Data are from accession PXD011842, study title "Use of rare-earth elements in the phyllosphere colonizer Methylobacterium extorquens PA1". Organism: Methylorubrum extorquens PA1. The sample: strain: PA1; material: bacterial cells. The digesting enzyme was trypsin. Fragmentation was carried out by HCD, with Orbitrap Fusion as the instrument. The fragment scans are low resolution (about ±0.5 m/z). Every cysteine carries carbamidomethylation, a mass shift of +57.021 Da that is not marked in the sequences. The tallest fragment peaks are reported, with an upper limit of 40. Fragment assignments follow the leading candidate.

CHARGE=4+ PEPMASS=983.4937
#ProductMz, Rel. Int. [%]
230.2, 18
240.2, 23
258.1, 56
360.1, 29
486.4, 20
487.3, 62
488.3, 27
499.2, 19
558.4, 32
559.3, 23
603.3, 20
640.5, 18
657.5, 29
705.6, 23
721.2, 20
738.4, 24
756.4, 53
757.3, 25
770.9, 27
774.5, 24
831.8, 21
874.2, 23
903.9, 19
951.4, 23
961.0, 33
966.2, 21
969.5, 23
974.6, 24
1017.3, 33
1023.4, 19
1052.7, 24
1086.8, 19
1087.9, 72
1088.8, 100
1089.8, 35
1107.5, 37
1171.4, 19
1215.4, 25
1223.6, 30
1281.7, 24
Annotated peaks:
y3: 360.1
b12 2+: 657.5
b20 3+: 738.4
y7-H2O: 756.4
y7-H2O 13C: 757.3
b21 3+: 770.9
y7: 774.5
b18 2+: 1023.4
b20 2+: 1107.5
Possible peptides: {"LFEQGSHVNEGDVLYKIDPAPYQVDLASAEATLANR": 0.60}
Neutral mass: 3929.946 Da